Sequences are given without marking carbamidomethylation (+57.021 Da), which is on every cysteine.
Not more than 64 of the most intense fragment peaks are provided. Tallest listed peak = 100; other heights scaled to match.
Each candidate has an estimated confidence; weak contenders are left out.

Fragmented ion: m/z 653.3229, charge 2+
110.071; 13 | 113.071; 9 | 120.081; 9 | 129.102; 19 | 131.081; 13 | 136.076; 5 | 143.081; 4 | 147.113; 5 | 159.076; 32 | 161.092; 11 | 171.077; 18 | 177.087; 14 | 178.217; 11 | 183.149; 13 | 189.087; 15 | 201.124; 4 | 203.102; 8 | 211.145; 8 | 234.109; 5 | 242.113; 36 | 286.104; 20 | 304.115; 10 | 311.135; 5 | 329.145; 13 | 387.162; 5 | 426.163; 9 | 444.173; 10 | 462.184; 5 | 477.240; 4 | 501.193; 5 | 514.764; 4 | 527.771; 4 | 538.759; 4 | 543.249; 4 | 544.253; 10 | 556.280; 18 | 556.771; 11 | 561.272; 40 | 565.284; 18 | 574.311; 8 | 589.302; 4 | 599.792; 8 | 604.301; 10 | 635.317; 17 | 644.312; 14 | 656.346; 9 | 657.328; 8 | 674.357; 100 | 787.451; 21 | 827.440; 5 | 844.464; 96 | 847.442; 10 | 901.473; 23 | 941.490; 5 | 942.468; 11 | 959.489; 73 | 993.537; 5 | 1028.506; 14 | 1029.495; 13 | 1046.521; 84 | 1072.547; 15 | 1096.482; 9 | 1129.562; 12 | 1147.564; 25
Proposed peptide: ASTSDGILRGNGTG (confidence 99%)
Calculated mass: 1304.6321 Da | Precursor mass error: -0.6 ppm | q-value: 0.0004 | Precursor neutral mass: 1304.631 Da | Termini: one end was not made by the enzyme
Interpreted peaks: y2+ 177.09; y3+ 234.11; y6+ 561.27; y7+ 674.36; y9+ 844.46; y10+ 959.49; y11+ 1046.52; y12+ 1147.56; b2+ 159.08; b5+ 462.18; b9+ 901.47; b11+ 1072.55; b12+ 1129.56; b12++ 565.28; y5-H2O+ 387.16; y6-NH3+ 544.25; y7-H2O+ 656.35; y7-NH3+ 657.33; y9-NH3+ 827.44; y10-NH3+ 942.47; y11-H2O+ 1028.51; y11-NH3+ 1029.50; y11-H2O++ 514.76; b3-H2O+ 242.11; b4-H2O+ 329.15; b5-H2O+ 444.17; b6-H2O+ 501.19; b11-H2O++ 527.77; b12-H2O++ 556.28; b12-NH3++ 556.77; a2+ 131.08; p-H2O++ 644.31; internal-ST-CO 161.09; internal-ST-H2O 171.08; internal-ST 189.09; internal-TSD-H2O 286.10; internal-TSD 304.12

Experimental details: Note that the data were acquired on Orbitrap Fusion ETD with HCD fragmentation. These are synthetic peptides, not a digest.